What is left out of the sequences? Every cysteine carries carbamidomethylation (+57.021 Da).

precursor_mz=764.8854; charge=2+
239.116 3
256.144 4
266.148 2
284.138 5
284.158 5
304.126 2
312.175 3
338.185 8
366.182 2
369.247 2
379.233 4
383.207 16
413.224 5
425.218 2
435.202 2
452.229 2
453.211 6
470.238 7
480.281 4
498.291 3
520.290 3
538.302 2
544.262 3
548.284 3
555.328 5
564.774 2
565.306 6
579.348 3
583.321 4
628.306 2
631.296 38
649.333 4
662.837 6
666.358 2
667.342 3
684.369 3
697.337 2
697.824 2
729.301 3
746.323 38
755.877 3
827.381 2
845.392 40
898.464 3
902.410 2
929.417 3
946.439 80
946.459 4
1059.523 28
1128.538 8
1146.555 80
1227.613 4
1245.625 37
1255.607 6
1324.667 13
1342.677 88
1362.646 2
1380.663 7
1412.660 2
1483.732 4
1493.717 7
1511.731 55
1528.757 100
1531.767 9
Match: WPVSLTVDSMTHR
Certainty: 0.99
Runners-up: none in contention
Formula: C67H105N19O20S | Calculated monoisotopic mass: 1527.7504 Da | Error: +3.8 ppm | Explained intensity: 80% | Measured neutral mass: 1527.756 Da
Ion assignments: 312.18: y2; 413.22: y3; 544.26: y4; 631.30: y5; 746.32: y6; 845.39: y7; 946.44: y8; 1059.52: y9; 1146.56: y10; 1245.63: y11; 1342.68: y12; 284.14: b2; 383.21: b3; 470.24: b4; 583.32: b5; 684.37: b6; 898.46: b8; 729.30: y6-NH3; 827.38: y7-H2O; 929.42: y8-NH3; 1128.54: y10-H2O; 564.77: y10-H2O++; 1227.61: y11-H2O; 1324.67: y12-H2O; 662.84: y12-H2O++; 452.23: b4-H2O; 666.36: b6-H2O; 256.14: a2; 555.33: a5; 755.88: prec-H2O++; 1528.76: prec; 266.15: internal PVS-H2O; 284.16: internal PVS; 498.29: internal PVSLT

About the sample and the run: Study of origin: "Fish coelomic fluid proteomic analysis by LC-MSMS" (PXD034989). Protease for the digest: trypsin. What were the spectra measured on? timsTOF Pro.